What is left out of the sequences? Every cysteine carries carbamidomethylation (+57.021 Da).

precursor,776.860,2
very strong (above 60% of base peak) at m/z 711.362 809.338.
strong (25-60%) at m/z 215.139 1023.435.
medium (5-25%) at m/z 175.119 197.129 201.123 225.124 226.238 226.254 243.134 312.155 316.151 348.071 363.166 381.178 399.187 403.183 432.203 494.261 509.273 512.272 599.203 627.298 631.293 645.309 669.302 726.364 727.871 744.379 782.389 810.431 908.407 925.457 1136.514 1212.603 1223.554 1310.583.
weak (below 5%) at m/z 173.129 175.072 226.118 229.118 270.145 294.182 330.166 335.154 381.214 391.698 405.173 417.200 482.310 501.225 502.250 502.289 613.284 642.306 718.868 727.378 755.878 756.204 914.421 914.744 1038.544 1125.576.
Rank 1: EISSLDVPLS[+79.9663]PCR, 0.99
Calculated monoisotopic mass: 1551.7004 Da
Share of listed intensity explained: 76%
Backbone bonds with an ion: 10 of 12
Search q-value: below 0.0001
Measured neutral mass: 1551.705 Da
Order taken from the database: E1-I2, P8-L9
Peaks accounted for: 173.129 (internal IS-28), 175.072 (internal SS), 175.119 (y1), 197.129 (internal VP), 201.123 (internal IS), 215.139 (a2), 225.124 (b2-18), 229.118 (internal LD), 243.134 (b2), 312.155 (b3-18), 316.151 (internal SLD), 330.166 (b3), 335.154 (y2), 399.187 (b4-18), 403.183 (internal SSLD), 405.173 (y6(2+)), 417.200 (b4), 432.203 (y3), 501.225 (y4-98), 512.272 (b5-18), 599.203 (y4), 627.298 (b6-18), 645.309 (b6), 711.362 (y6-98), 726.364 (b7-18), 727.871 (prec-98(2+)), 744.379 (b7), 809.338 (y6), 810.431 (y7-98), 908.407 (y7), 925.457 (y8-98), 1023.435 (y8), 1038.544 (y9-98), 1125.576 (y10-98), 1136.514 (y9), 1212.603 (y11-98), 1223.554 (y10), 1310.583 (y11)

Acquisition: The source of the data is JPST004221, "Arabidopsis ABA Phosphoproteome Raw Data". The sample is from Arabidopsis thaliana. The sample: strain: Col-0; genotype: wild type; material: shoot; treatment: abscisic acid (ABA); dose: 50 µM; time: 90 min; extract: phosphopeptide enrichment (HAMMOC). Digestion of the proteins employed trypsin. Measured on Q Exactive (HCD).